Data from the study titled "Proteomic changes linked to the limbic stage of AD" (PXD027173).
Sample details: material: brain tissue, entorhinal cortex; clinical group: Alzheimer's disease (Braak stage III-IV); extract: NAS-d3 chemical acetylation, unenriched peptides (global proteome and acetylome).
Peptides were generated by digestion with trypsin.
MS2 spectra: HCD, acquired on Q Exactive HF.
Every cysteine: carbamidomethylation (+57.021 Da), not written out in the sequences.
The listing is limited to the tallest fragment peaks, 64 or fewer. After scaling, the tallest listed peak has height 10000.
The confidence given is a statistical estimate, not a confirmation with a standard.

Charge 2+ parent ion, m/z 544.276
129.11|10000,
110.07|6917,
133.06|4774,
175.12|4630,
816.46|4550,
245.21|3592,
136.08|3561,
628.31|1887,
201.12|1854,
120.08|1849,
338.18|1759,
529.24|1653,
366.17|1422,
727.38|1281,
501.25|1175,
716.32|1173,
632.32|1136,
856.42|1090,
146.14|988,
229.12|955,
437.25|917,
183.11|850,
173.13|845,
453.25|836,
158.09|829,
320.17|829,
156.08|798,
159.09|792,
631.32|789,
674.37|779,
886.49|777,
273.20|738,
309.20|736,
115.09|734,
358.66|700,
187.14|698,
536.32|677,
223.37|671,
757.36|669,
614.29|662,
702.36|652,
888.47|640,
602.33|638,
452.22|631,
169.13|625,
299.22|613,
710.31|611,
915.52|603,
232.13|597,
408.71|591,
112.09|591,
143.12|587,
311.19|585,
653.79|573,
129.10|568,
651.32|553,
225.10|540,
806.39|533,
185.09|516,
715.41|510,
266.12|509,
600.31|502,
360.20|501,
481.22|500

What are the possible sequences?
#1 IDHYVVEVN - confident

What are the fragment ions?
110.07  immonium H
133.06  y1
136.08  immonium Y
201.12  a2
229.12  b2
232.13  y2
338.18  a3
366.17  b3
501.25  a4
529.24  b4
600.31  a5
628.31  b5
727.38  b6
856.42  b7

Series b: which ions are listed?
b2, b3, b4, b5, b6 and b7.

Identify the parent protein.
Rabenosyn-5 (RBSN, Q9H1K0), residues 114 to 122.

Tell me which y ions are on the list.
y1 and y2.